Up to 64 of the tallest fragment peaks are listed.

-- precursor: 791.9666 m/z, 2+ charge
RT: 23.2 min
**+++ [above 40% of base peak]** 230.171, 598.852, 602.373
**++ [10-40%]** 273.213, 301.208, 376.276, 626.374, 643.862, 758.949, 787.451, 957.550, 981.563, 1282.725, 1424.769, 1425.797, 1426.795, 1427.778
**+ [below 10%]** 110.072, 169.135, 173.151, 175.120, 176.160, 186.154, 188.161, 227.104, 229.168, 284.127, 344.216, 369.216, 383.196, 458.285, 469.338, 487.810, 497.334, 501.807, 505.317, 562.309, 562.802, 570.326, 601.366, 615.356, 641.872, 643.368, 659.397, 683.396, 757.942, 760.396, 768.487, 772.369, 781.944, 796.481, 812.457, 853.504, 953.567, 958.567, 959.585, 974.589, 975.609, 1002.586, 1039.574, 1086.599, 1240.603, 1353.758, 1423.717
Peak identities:
mz,ion
376.28,y1 +K(+229.16)
505.32,y2 +E
602.37,y3 +P
787.45,y5 +GQ
957.55,y7 +GI
1086.60,y8 +E
1282.73,y10 +PV
641.87,y10^2
301.21,b1 +(+229.16)-A
497.33,b3 +PV
626.37,b4 +E
683.40,b5 +G
796.48,b6 +I
853.50,b7 +G
981.56,b8 +Q
273.21,a1
469.34,a3
768.49,a6
953.57,a8
227.10,internal PE
383.20,internal PVEG
230.17,intact tag
First choice: (+229.16)-APVEGIGQPEK(+229.16), 99%
Mods: a TMT 6/10/11-plex tag on the N-terminus and a TMT 6/10/11-plex tag on K11
Chemical formula: C65[13C]8H121N15[15N]2O21
Share of listed intensity explained: 56%
Backbone bonds with an ion: 9 of 10
Source protein: SPRY domain-containing protein 4 (SPRYD4, Q8WW59)
Position in protein: 140-150
Organism: Homo sapiens
Order taken from the database: P2-V3

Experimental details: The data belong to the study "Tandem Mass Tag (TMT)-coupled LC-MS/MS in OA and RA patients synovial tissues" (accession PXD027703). Source species: Homo sapiens. The sample: run type: fraction series; material: synovial tissue; mixed groups: rheumatoid arthritis pools and osteoarthritis pools; extract: high pH reversed-phase peptide fraction. The protease used was trypsin. Fragmentation was carried out by HCD, with Q Exactive as the instrument.